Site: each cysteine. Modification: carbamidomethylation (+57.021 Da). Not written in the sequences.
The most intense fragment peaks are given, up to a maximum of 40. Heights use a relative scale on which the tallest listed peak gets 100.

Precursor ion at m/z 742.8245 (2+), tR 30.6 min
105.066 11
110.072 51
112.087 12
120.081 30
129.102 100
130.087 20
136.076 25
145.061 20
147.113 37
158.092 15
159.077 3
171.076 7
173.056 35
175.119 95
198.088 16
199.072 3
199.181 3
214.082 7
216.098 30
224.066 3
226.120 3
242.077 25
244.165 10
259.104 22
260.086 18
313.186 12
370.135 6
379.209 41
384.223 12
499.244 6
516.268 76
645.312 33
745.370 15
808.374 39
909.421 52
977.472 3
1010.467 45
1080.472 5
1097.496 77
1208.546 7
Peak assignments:
mz,ion
175.119,y1+ +R
379.209,y3+ +GF
516.268,y4+ +H
645.312,y5+ +E
808.374,y6+ +Y
909.421,y7+ +T
1010.467,y8+ +T
1097.496,y9+ +S
173.056,b2+ +DG
260.086,b3+ +S
158.092,y1-NH3+
499.244,y4-NH3+
1080.472,y9-NH3+
242.077,b3-H2O+
370.135,b4-H2O+
145.061,a2+
198.088,internal SQ-H2O
216.098,internal SQ
110.072,immonium H
112.087,immonium R-NH3
120.081,immonium F
136.076,immonium Y
First choice: DGSQSTTYEHGFR - 0.99
PTMs: none
Chemical formula: C62H89N19O24
Calculated mass: 1483.6328 Da
Neutral mass: 1483.634 Da
Residues the ladder does not order: D1-G2, G11-F12

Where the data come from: Taxon: Arabidopsis thaliana. Experimental condition: strain: Col-0; material: roots; treatment: naphthyl acetic acid; dose: 5 µM; time: 3 days after treatment (17 days growth); medium: 0.3x Murashige and Skoog, 1% sucrose, liquid; extract: anti-GFP co-immunoprecipitation of crosslinked microsomes. Proteins were cut into peptides with trypsin. The mass spectrometer used for acquisition was Q Exactive.